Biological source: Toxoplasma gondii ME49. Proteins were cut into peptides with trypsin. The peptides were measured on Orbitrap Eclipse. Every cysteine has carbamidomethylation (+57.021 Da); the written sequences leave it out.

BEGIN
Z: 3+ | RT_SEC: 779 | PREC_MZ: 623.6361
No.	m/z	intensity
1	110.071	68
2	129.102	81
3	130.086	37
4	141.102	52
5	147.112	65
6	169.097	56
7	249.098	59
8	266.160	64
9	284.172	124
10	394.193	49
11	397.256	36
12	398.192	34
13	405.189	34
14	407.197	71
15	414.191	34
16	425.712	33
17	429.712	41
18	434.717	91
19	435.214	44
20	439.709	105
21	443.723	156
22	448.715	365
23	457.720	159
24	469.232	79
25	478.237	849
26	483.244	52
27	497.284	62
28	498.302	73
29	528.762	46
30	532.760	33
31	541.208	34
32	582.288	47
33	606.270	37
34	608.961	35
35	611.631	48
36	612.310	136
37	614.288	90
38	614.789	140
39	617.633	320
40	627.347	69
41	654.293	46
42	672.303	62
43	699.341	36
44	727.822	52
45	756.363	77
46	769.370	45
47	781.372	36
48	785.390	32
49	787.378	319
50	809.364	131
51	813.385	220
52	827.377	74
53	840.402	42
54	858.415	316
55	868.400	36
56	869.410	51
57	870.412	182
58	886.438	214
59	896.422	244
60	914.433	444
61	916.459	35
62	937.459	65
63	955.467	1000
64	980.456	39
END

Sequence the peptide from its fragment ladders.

Precursor m/z 623.6361 at 3+ works out to 1867.886 Da neutral mass.

y ions, from the C-terminus, starting at water plus a proton (19.018):
y1 147.112: +128.094 = K
y2 284.172: +137.060 = H
y3 397.256: +113.084 = L/I
y4 498.302: +101.046 = T
y5 627.347: +129.045 = E
y6 787.378: +160.031 = C(+57.02)
y7 858.415: +71.037 = A
y8 955.467: +97.052 = P
Mass difference, last y ion to MH+: 913.43 = a gap that this step does not resolve

The b ladder begins at 1.007 (a proton) and is read from the N-terminus:
b 497.284: +496.277 = a gap that this step does not resolve
b 612.310: +115.026 = D
b 699.341: +87.031 = S
b 756.363: +57.022 = G
b 813.385: +57.022 = G
b 914.433: +101.048 = T

The steps fix <gap 496.277>DSGGTPACETLHK, where a mass stands for residues that they leave open. Leu and Ile weigh the same, so both are written L.

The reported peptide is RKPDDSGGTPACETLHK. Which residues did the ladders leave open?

496.277 Da is RKPD, whose residues add up to 496.276.
Total: 1867.885 Da calculated, 1867.886 Da from the precursor.

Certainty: secure
Fragment ions: 147.112 is y1 | 284.172 is y2 | 397.256 is y3 | 498.302 is y4 | 627.347 is y5 | 787.378 is y6 | 394.193 is y6++ | 858.415 is y7 | 429.712 is y7++ | 955.467 is y8 | 478.237 is y8++ | 528.762 is y9++ | 497.284 is b4 | 612.310 is b5 | 699.341 is b6 | 756.363 is b7 | 813.385 is b8 | 407.197 is b8++ | 914.433 is b9 | 457.720 is b9++ | 129.102 is y1-H2O | 130.086 is y1-NH3 | 266.160 is y2-H2O | 769.370 is y6-H2O | 840.402 is y7-H2O | 937.459 is y8-H2O | 469.232 is y8-H2O++ | 398.192 is b8-H2O++ | 896.422 is b9-H2O | 448.715 is b9-H2O++ | 532.760 is b11-H2O++ | 727.822 is b14-H2O++ | 785.390 is a8 | 886.438 is a9 | 617.633 is p-H2O+++ | 141.102 is PA-CO internal | 169.097 is PA internal | 672.303 is PACETL internal | 110.071 is Imm-H